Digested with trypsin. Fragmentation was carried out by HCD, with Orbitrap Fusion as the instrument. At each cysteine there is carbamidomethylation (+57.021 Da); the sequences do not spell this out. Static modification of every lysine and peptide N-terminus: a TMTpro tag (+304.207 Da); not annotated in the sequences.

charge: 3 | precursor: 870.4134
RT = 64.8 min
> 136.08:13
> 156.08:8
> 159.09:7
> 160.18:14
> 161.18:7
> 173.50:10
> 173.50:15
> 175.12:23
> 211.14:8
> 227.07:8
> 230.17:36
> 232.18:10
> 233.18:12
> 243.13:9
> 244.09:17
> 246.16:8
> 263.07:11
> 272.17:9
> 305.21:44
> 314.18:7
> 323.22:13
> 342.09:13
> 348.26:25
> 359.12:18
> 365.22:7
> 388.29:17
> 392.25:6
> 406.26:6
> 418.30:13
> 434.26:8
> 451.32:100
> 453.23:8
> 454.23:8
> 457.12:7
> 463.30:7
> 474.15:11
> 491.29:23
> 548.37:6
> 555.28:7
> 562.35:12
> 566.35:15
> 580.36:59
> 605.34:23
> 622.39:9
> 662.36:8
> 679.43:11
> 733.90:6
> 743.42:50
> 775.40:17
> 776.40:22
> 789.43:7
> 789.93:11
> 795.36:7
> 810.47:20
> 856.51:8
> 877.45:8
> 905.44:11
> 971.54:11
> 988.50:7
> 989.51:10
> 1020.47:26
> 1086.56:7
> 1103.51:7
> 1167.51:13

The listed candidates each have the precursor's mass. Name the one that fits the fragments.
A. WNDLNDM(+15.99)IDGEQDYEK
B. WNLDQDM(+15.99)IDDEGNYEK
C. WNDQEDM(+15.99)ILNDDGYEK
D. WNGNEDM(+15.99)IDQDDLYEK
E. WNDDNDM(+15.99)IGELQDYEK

Candidate D, WNGNEDM(+15.99)IDQDDLYEK. Matched ions (b and y): 5 for A, 5 for B, 5 for C, 13 for D and 5 for E.

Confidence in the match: confident, 99%
Assigned peaks: 451.32 y1, 580.36 y2, 743.42 y3, 305.21 whole tag, 1020.47 b6, 491.29 b1, 605.34 b2, 776.40 b4, 359.12 internal-NED, 244.09 internal-NE, 1167.51 b7, 136.08 imm. Y, 562.35 y2-H2O, 971.54 y5, 474.15 internal-DQDD, 263.07 internal-DM(+15.99), 905.44 b5, 662.36 b3, 856.51 y4, 877.45 a5, 1086.56 y6, 159.09 imm. W, 463.30 a1, 1103.51 b7-CH4SO